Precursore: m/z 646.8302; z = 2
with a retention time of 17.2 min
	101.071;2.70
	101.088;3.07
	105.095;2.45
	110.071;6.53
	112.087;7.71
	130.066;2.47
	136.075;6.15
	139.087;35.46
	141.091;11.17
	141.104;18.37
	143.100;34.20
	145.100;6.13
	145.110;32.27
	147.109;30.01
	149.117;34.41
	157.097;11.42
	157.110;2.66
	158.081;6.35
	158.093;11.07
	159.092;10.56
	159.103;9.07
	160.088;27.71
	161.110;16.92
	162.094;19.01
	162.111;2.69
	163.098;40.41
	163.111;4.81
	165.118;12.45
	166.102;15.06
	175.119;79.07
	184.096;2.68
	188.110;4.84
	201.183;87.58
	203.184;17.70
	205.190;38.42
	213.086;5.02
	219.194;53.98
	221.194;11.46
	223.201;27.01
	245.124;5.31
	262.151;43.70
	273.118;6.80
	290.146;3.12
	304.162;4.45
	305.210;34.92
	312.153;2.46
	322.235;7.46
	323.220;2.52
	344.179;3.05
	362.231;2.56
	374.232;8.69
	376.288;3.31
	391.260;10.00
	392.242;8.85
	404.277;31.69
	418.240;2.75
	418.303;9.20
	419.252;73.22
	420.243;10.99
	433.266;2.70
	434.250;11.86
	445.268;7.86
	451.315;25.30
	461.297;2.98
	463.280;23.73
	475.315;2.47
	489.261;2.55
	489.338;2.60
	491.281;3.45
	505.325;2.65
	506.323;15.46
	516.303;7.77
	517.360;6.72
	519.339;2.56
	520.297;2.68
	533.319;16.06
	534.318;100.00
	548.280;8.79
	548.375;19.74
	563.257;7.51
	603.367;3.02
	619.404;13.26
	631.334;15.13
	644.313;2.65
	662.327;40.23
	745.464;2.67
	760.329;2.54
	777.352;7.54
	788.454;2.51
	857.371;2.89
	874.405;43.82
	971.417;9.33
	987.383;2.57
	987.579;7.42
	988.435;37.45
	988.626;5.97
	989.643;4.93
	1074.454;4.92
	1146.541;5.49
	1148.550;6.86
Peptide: [+304.2054]-NPDVSWDR
Reliability: 99%
PTMs: an iTRAQ 8-plex tag on the N-terminus; Formula: C49[13C]7H85N16[15N]O18; Error: -0.4 ppm; Intensity explained: 22%; Cleavages seen: 6 of 7; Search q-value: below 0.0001; Organism: Acanthochromis polyacanthus; Neutral mass: 1291.646 Da
Fragment assignments: 175.119 y1, 419.252 b1, 874.405 y7, 662.327 y5, 631.334 b3, 158.093 y1-NH3, 159.092 immonium W, 391.260 a1, 516.303 b2, 112.087 immonium R-NH3, 777.352 y6, 563.257 y4, 273.118 y2-NH3, 290.146 y2, 857.371 y7-NH3, 157.110 y1-H2O, 644.313 y5-H2O, 760.329 y6-NH3, 312.153 internal PDV

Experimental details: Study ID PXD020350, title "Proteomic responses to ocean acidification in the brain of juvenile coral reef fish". The sample was sourced from Acanthochromis polyacanthus. Recorded for this sample: material: whole brain; time: juvenile, 5 weeks old; extract: protein, tryptic peptides, SCX fractionated; mixed channels: control and elevated CO2 (short-term, long-term, inter-generational) for sensitive and tolerant parental phenotypes. Proteolytic enzyme: trypsin. Analysis was carried out on Q Exactive HF.